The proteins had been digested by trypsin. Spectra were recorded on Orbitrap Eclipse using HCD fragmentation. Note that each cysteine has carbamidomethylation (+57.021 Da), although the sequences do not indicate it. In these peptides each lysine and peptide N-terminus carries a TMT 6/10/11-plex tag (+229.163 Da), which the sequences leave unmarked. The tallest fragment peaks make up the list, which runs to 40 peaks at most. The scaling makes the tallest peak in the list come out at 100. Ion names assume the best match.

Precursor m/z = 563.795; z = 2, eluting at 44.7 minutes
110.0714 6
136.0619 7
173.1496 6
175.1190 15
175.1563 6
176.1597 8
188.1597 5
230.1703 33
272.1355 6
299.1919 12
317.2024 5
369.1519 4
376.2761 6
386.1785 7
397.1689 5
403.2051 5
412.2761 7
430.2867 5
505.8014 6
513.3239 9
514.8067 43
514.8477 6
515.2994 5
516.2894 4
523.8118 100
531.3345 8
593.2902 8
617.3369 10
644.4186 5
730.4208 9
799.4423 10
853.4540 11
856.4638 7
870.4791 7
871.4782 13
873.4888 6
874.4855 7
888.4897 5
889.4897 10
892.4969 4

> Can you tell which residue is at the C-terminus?
Arginine (R).

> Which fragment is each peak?
175.1190,y1
403.2051,y3
516.2894,y4
617.3369,y5
730.4208,y6
397.1689,b1
272.1355,y2-NH3
386.1785,y3-NH3
412.2761,b2-H3PO4
513.3239,b3-H3PO4
593.2902,b3-H2O
514.8067,parent-H3PO4 2+
230.1703,whole tag

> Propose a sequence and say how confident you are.
1. S(ph)ITINNR	confident

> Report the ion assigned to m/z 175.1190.
Identity of m/z 175.1190: y1 - the last residue (R), charge 1+.